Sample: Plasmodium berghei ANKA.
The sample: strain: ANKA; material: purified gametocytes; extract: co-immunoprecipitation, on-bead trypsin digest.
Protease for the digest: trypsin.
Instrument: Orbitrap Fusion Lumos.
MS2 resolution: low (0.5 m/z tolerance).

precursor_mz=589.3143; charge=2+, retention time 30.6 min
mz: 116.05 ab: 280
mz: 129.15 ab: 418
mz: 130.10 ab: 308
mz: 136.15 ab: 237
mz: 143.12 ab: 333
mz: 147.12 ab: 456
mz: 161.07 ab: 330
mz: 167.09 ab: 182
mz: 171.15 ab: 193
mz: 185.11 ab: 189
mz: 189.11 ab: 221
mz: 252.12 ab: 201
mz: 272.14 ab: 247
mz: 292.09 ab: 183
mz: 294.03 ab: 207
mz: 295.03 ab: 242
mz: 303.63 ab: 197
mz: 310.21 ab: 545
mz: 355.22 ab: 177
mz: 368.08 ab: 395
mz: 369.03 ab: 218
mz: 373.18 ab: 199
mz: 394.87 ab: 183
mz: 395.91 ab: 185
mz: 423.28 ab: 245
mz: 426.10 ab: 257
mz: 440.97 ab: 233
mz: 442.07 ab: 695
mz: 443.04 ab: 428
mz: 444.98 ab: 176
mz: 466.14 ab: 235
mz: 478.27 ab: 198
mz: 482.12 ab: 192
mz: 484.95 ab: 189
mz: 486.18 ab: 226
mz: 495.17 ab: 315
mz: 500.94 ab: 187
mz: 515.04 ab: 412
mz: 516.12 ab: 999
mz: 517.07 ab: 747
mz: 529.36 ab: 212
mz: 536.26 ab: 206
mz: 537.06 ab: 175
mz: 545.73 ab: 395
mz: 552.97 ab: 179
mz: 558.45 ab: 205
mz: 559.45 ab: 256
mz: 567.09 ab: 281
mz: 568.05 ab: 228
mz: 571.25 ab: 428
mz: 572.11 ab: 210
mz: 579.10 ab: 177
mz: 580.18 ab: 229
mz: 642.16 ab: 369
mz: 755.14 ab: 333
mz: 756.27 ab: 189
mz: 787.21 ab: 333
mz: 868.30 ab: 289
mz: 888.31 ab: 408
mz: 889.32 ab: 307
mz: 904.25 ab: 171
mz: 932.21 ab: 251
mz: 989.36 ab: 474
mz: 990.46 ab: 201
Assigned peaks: {"y1 +K": 147.12, "y2 +Y": 310.21, "y3 +I": 423.28, "y4 +I": 536.26, "y6 +GH[+57.0215]": 787.21, "y7 +T": 888.31, "y8 +T": 989.36, "y8^2": 495.17, "y9^2 +T": 545.73, "b2 +ST": 189.11, "b6": 642.16, "b7 +I": 755.14, "b8 +I": 868.30, "b9^2 +Y": 516.12, "y2-H2O": 292.09, "a2": 161.07, "p-H2O^2": 580.18, "immonium Y": 136.15, "b7 13C": 756.27, "y8 13C": 990.46}
Sequence: STTTGH[+57.0215]IIYK, probability 75%; alternatively something else, probability 25%
Precursor neutral mass: 1176.614 Da